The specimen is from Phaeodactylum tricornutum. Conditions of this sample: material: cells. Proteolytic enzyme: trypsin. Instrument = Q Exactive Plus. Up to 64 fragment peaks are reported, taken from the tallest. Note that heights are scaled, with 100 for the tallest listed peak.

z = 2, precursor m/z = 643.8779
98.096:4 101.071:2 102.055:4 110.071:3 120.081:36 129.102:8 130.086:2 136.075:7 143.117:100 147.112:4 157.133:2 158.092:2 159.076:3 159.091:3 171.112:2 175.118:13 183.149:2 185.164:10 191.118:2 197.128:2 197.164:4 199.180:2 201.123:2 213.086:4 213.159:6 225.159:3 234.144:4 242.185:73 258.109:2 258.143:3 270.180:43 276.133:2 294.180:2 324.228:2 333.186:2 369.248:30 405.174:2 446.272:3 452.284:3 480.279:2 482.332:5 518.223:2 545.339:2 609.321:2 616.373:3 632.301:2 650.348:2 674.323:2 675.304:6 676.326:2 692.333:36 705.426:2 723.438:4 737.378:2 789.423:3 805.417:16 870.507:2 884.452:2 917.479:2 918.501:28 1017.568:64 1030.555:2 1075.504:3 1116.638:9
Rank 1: [Carbamidomethyl]-IVVIIPSFGER 85%
Molecular formula: C60H99N15O16
Calculated mass: 1285.7394 Da
Precursor mass error: +1.4 ppm
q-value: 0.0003
Organism: Phaeodactylum tricornutum
Residues the ladder does not order: P6-E10
Annotated peaks: 102.055 imm(E) | 120.081 imm(F) | 143.117 a1 | 158.092 y1-NH3 | 171.112 b1 | 175.118 y1 | 185.164 internal VI-CO | 213.159 internal VI | 242.185 a2 | 270.180 b2 | 324.228 internal IIP | 369.248 b3 | 482.332 b4 | 518.223 internal PSFGE | 674.323 y6-H2O | 675.304 y6-NH3 | 692.333 y6 | 805.417 y7 | 918.501 y8 | 1017.568 y9 | 1116.638 y10